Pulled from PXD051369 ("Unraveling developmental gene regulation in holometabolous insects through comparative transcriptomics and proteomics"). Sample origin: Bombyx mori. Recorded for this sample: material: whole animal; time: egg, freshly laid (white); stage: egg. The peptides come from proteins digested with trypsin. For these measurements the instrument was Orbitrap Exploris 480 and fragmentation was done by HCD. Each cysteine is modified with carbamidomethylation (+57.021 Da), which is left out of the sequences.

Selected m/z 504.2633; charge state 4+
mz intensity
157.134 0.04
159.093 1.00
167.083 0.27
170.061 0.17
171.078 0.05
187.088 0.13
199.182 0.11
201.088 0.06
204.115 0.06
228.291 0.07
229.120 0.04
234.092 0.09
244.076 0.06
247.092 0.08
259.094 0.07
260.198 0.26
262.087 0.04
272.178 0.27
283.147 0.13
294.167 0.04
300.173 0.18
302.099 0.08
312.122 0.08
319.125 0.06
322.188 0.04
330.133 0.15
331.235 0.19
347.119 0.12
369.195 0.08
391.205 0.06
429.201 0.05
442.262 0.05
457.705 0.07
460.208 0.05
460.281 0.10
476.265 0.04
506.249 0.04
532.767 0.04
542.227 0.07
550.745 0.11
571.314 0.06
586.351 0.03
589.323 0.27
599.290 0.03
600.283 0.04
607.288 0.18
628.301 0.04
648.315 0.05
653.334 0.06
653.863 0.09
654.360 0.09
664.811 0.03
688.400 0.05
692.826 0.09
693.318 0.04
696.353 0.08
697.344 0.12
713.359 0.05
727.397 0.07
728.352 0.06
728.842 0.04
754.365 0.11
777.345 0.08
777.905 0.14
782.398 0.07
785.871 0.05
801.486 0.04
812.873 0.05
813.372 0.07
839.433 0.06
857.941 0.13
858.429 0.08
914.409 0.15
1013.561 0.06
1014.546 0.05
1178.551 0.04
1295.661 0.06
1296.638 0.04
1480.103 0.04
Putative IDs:
1. LWCTFHRPDLVEEAIK - secure
Modified residues: only the fixed ones
Matched intensity: 53%
Cleavages seen: 11 of 15
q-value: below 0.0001
Observed mass: 2013.024 Da
Labelled peaks:
- 159.09: imm. W
- 201.09: internal-EA
- 229.12: internal-DL
- 234.09: internal-CT-CO
- 244.08: internal-CT-H2O
- 259.09: internal-EE
- 260.20: y(2)
- 262.09: internal-CT
- 272.18: a(2)
- 300.17: b(2)
- 312.12: internal-EEA-H2O
- 319.13: internal-WC-CO
- 330.13: internal-EEA
- 331.24: y(3)
- 347.12: internal-WC
- 429.20: internal-VEEA
- 442.26: y(4)-H2O
- 460.21: b(3)
- 460.28: y(4)
- 506.25: internal-HRPD
- 571.31: y(5)-H2O
- 589.32: y(5)
- 607.29: b(9)^2
- 653.86: y(11)^2
- 654.36: y(11)^2 M+1
- 688.40: y(6)
- 713.36: b(11)^2
- 727.40: y(12)^2
- 801.49: y(7)
- 857.94: y(14)^2
- 1013.56: y(9)